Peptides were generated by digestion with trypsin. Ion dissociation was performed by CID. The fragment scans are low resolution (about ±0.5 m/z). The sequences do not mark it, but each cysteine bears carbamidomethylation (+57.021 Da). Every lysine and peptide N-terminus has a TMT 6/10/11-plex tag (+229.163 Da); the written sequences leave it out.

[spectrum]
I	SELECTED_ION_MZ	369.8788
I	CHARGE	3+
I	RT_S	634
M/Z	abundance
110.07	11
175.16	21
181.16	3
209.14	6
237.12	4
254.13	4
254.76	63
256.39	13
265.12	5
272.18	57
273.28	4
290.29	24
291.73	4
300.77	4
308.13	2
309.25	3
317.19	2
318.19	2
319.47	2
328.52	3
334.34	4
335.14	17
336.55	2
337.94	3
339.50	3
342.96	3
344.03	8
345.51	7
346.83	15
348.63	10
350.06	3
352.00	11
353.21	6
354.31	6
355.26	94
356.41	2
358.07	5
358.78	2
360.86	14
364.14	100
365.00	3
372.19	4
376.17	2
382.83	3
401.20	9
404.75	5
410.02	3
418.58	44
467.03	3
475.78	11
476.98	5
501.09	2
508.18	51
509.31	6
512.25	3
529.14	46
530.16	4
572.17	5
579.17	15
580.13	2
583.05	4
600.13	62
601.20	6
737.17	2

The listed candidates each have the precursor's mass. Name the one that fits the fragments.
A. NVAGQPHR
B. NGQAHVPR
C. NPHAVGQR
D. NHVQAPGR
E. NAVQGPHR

Candidate B. Matched b and y ions by option: 4 for A, 15 for B, 6 for C, 8 for D and 5 for E.

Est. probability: 99%
Explained peaks: {"110.07": "H immonium", "175.16": "y1", "254.76": "y4 2+", "272.18": "y2", "290.29": "y5 2+", "344.03": "b1", "364.14": "p-H2O 3+", "401.20": "b2", "418.58": "b6 2+", "501.09": "a3", "508.18": "y4", "509.31": "y4 13C", "529.14": "b3", "530.16": "b3 13C", "579.17": "y5", "580.13": "y5 13C", "600.13": "b4", "601.20": "b4 13C", "737.17": "b5"}